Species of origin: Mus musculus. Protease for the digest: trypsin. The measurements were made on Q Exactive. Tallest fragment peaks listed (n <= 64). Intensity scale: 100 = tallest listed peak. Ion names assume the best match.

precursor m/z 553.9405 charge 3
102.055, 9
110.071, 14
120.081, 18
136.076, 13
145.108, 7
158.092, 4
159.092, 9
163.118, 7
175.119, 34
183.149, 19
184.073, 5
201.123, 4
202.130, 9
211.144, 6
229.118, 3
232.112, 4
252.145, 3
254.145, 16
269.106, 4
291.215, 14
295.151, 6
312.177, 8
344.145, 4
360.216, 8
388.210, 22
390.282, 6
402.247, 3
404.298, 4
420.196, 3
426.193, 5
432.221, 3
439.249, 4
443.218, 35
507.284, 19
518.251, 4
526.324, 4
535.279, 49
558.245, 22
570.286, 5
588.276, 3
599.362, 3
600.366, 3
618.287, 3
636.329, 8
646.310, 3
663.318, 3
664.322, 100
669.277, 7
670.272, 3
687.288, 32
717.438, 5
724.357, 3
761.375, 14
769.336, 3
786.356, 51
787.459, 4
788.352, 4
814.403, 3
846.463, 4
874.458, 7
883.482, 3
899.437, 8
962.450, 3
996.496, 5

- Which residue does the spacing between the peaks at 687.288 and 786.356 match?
  With a residue mass of 99.068, valine (V) matches the gap of 99.068.

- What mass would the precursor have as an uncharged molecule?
  With 1.00728 as the proton mass, (m/z − 1.00728) × 3 = 1658.800 Da.

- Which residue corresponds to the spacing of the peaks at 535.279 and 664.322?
  The two peaks differ by 129.043; this matches glutamate (E), residue mass 129.043.

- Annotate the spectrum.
  m/z 175.119: y1
m/z 312.177: y2
m/z 443.218: y3
m/z 558.245: y4
m/z 687.288: y5
m/z 344.145: y5^2
m/z 786.356: y6
m/z 899.437: y7
m/z 996.496: y8
m/z 202.130: b1
m/z 388.210: b2
m/z 535.279: b3
m/z 664.322: b4
m/z 761.375: b5
m/z 874.458: b6
m/z 158.092: y1-NH3
m/z 295.151: y2-NH3
m/z 426.193: y3-NH3
m/z 669.277: y5-H2O
m/z 769.336: y6-NH3
m/z 646.310: b4-H2O
m/z 360.216: a2
m/z 507.284: a3
m/z 636.329: a4
m/z 846.463: a6
m/z 183.149: PI-CO internal
m/z 201.123: VE-CO internal
m/z 211.144: PI internal
m/z 229.118: VE internal
m/z 269.106: MH internal
m/z 102.055: immonium E
m/z 110.071: immonium H
m/z 120.081: immonium F
m/z 159.092: immonium W
m/z 145.108: cleaved tag

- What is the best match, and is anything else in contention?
  (itraq4)-GWFEPIVEDMHR
ID confidence: 99%